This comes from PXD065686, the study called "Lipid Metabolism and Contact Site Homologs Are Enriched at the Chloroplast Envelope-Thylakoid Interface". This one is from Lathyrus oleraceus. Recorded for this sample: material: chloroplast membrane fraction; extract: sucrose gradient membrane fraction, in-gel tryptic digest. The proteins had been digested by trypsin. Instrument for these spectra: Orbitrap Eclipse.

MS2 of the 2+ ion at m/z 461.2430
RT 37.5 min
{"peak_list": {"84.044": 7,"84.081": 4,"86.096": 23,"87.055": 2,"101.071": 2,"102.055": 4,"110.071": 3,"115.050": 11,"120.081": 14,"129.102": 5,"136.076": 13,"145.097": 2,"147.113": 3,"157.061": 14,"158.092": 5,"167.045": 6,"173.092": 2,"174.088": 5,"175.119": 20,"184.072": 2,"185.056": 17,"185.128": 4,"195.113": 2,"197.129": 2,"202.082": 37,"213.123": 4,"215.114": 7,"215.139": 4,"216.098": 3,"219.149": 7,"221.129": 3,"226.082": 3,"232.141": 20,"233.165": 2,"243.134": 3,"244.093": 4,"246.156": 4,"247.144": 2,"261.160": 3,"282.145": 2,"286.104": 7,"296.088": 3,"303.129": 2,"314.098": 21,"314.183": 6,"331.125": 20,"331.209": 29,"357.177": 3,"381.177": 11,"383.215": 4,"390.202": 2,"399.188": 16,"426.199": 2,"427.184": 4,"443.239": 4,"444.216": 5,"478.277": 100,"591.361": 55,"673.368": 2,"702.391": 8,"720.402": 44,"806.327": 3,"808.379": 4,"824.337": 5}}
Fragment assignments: {"175.119": "y1 +R", "232.141": "y2 +G", "331.209": "y3 +V", "478.277": "y4 +F", "591.361": "y5 +L", "720.402": "y6 +E", "202.082": "b2 +SN", "331.125": "b3 +E", "158.092": "y1-NH3", "215.114": "y2-NH3", "314.183": "y3-NH3", "702.391": "y6-H2O", "184.072": "b2-H2O", "185.056": "b2-NH3", "314.098": "b3-NH3", "426.199": "b4-H2O", "427.184": "b4-NH3", "174.088": "a2", "303.129": "a3", "215.139": "int. EL-CO", "216.098": "int. NE-CO", "219.149": "int. FV-CO", "226.082": "int. NE-H2O", "233.165": "int. LF-CO", "243.134": "int. EL", "244.093": "int. NE", "247.144": "int. FV", "261.160": "int. LF", "357.177": "int. NEL", "390.202": "int. ELF", "84.044": "E-H2O immonium", "86.096": "L/I immonium", "87.055": "N immonium", "102.055": "E immonium", "120.081": "F immonium"}
Candidate: SNELFVGR
Est. probability: 0.99
Modifications: none; Elemental formula: C40H64N12O13; Precursor mass error: -0.1 ppm; Bond coverage: 6 of 7; Protein: Photosystem II 22 kDa protein, chloroplastic (KIW84_052636, A0A0N7BU01); Organism: Pisum sativum; Precursor neutral mass: 920.471 Da; Order taken from the database: S1-N2